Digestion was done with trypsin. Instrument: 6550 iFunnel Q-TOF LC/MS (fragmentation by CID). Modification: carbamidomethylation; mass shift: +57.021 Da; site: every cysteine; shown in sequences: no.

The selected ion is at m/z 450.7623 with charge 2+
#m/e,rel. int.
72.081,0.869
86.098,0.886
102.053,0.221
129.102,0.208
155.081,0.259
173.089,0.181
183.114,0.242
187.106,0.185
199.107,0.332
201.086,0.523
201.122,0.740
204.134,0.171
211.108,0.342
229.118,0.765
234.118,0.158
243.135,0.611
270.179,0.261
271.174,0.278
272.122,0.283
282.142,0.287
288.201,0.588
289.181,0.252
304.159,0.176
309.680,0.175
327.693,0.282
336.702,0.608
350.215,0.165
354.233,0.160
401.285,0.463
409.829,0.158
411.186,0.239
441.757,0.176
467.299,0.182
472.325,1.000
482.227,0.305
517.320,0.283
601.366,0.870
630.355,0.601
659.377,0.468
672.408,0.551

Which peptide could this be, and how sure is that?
{"EVAEAIIR": 0.99}

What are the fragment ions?
Imm-V (72.08), Imm-L/I (86.10), a1 (102.05), int. AE (201.09), a2 (201.12), b2-H2O (211.11), b2 (229.12), y2-NH3 (271.17), int. AEA (272.12), b3-H2O (282.14), y2 (288.20), y6 2+ (336.70), y3 (401.29), b4-H2O (411.19), parent-H2O 2+ (441.76), y4 (472.33), b5-H2O (482.23), y5 (601.37), y6 (672.41)

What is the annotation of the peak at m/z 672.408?
That's y6 at m/z 672.408, in other words the last 6 residues (AEAIIR), charge 1+.

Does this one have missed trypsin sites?
No, none.

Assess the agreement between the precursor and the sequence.
Theoretical m/z 450.7611; mass error +2.7 ppm.